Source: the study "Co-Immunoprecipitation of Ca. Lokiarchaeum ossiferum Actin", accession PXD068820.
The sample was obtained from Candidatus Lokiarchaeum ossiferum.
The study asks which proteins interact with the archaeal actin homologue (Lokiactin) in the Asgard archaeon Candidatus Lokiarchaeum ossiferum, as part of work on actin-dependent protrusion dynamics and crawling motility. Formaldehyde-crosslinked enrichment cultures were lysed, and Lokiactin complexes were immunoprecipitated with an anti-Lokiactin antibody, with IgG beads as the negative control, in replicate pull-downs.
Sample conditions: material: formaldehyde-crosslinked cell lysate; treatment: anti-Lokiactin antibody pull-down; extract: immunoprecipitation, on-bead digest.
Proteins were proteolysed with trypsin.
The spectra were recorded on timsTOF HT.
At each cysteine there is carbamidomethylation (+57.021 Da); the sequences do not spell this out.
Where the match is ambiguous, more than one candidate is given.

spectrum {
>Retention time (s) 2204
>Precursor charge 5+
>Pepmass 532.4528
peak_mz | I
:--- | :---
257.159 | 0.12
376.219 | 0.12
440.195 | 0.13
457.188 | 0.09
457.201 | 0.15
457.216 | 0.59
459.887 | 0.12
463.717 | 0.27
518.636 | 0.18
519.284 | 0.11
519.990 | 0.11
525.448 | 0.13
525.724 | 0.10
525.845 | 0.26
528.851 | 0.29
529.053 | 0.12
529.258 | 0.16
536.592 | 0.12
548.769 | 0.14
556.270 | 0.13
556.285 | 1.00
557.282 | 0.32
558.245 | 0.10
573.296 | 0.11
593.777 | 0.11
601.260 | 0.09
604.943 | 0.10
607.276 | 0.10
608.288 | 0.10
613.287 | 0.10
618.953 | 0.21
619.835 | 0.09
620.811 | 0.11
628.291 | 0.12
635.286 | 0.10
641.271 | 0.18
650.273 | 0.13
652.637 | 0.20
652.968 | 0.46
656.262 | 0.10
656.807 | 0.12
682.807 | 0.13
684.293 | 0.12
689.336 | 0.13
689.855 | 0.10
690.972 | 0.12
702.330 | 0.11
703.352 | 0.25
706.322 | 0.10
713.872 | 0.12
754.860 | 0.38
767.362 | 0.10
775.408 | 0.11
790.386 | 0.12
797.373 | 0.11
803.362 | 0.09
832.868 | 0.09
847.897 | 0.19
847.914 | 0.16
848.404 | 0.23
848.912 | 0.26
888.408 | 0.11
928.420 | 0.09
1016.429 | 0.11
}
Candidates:
  QRGDVFTCSVMHEALHNHYTQK, probability 0.99
Modifications: only the fixed ones | Elemental formula: C113H172N36O35S2 | Monoisotopic mass: 2657.2227 Da | Precursor error: +1.8 ppm | Cleavages seen: 11 of 21 | Precursor neutral mass: 2657.228 Da | Order taken from the database: Q1-D4, E13-H16, N17-Y19, T20-K22
Fragment assignments:
  556.285 b5
  457.216 b4
  754.860 y12^2
  528.851 parent-18^5
  703.352 b6
  618.953 y15^3
  652.637 y16^3
  529.258 parent-17^5 isotope
  847.914 y14^2
  440.195 b4-17
  689.336 y11^2
  536.592 y13^3
  376.219 y3
  459.887 y11^3
  529.053 parent-17^5
  790.386 y6
  257.159 y2-18
  620.811 y10^2